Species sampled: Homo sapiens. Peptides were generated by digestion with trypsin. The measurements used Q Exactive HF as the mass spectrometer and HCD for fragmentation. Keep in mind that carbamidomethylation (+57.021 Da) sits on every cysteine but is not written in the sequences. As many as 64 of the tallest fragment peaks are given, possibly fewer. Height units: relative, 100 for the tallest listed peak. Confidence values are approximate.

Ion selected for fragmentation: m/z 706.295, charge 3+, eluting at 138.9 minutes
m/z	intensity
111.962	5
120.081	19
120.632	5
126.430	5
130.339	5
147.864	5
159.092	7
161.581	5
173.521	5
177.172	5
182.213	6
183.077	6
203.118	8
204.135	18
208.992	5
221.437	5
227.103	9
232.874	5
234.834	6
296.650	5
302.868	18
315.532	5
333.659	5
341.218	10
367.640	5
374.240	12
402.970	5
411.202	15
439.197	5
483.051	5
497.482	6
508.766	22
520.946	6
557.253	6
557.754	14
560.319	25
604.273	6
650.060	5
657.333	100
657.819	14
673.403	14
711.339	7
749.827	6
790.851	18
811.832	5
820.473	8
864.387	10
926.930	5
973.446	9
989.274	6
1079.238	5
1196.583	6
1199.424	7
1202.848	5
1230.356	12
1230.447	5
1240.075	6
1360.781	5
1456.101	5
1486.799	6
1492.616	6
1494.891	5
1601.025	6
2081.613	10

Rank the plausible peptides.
{"[Gln->pyro-Glu]-QPT[Phospho]FCSHCTDFIWGIGK": "near certain"}

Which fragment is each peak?
120.08: F immonium | 159.09: W immonium | 204.14: y2 | 374.24: y4 | 439.20: b4-98 | 560.32: y5 | 673.40: y6 | 790.85: y13(2+) | 820.47: y7 | 864.39: y14(2+) | 1196.58: y10 | 1199.42: b10-98